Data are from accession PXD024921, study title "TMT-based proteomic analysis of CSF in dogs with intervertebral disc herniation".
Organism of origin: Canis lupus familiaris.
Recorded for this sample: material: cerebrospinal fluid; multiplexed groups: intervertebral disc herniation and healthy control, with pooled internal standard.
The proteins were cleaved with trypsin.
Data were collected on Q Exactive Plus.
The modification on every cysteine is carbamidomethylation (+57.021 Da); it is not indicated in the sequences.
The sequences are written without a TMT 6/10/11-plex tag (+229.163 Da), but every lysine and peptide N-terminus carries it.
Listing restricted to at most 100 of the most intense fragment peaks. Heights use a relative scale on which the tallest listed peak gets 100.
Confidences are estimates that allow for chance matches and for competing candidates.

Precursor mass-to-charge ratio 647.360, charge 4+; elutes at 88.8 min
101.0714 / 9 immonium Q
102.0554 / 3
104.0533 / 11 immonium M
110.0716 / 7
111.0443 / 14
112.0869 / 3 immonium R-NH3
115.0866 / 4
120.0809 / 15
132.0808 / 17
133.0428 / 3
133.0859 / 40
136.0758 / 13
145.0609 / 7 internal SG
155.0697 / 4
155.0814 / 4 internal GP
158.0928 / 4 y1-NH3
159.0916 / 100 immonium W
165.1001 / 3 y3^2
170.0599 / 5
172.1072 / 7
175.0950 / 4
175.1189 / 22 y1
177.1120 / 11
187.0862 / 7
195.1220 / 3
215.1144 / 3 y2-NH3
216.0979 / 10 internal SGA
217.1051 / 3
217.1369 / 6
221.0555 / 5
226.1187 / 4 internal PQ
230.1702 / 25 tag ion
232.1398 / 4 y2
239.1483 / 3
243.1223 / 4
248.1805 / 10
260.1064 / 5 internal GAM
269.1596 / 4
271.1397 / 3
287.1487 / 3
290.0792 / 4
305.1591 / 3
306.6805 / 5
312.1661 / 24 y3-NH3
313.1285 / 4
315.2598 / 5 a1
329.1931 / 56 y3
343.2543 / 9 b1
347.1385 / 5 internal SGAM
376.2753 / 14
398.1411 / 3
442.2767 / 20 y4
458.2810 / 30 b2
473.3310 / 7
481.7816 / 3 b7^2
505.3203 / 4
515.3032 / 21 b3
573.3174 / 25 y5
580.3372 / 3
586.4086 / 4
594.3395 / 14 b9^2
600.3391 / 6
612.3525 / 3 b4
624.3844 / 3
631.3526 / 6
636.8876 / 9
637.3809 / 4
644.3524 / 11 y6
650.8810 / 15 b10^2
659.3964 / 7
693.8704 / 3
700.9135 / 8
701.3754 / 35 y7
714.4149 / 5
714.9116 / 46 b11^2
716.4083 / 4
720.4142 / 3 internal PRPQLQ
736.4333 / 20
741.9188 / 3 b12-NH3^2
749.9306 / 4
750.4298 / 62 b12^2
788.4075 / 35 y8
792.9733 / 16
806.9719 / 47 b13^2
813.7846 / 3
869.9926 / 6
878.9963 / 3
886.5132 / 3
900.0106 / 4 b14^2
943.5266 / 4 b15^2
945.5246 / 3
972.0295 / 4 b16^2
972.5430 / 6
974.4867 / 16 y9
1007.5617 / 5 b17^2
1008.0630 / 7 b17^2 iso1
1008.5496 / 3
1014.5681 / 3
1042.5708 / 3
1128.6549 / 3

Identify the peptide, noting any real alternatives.
IDGPPPRPQLQALWSGAMIPGR
How sure: 99%
Also possible: none found

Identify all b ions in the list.
b1, b2, b3, b4, b7, b9, b10, b11, b12, b13, b14, b15, b16 and b17.

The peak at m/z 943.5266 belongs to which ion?
Identity of m/z 943.5266: b15^2 - the first 15 residues (IDGPPPRPQLQALWS), charge 2+.

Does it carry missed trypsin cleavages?
The peptide contains none.

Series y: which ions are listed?
y1, y2, y3, y4, y5, y6, y7, y8 and y9.